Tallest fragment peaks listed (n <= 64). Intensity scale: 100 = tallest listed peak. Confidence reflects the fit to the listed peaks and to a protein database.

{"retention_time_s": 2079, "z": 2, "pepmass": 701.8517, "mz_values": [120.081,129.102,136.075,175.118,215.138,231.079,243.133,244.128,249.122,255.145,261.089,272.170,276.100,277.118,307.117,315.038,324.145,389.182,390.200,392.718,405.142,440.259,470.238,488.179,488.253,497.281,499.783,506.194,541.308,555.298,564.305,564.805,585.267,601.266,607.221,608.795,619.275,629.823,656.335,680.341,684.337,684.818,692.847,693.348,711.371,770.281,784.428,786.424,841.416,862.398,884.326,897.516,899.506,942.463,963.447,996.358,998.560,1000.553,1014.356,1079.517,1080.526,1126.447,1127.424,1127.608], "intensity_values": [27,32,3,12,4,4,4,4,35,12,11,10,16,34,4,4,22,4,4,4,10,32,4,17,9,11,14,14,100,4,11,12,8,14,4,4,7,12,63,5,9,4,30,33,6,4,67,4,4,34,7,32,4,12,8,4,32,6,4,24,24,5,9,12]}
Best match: SGMETLKDTPAPR [secure]
Modifications: none
Formula: C58H99N17O21S
Calculated monoisotopic mass: 1401.6922 Da
Error: -2.4 ppm
Protein match: Sulfotransferase 1A1 (SULT1A1, P50225)
Organism: Homo sapiens
Fragment assignments: 175.12 -> y1, 272.17 -> y2, 440.26 -> y4, 541.31 -> y5, 656.34 -> y6, 784.43 -> y7, 392.72 -> y7++, 897.52 -> y8, 998.56 -> y9, 499.78 -> y9++, 1127.61 -> y10, 564.31 -> y10++, 629.82 -> y11++, 276.10 -> b3, 405.14 -> b4, 506.19 -> b5, 619.28 -> b6, 862.40 -> b8, 963.45 -> b9, 255.15 -> y2-NH3, 555.30 -> y10-H2O++, 488.18 -> b5-H2O, 601.27 -> b6-H2O, 692.85 -> precursor-H2O++, 215.14 -> int. TL, 244.13 -> int. KD, 261.09 -> int. ME, 564.81 -> y10++ 13C, 693.35 -> precursor-H2O++ 13C

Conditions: Sample: Homo sapiens. The fragments were produced by HCD.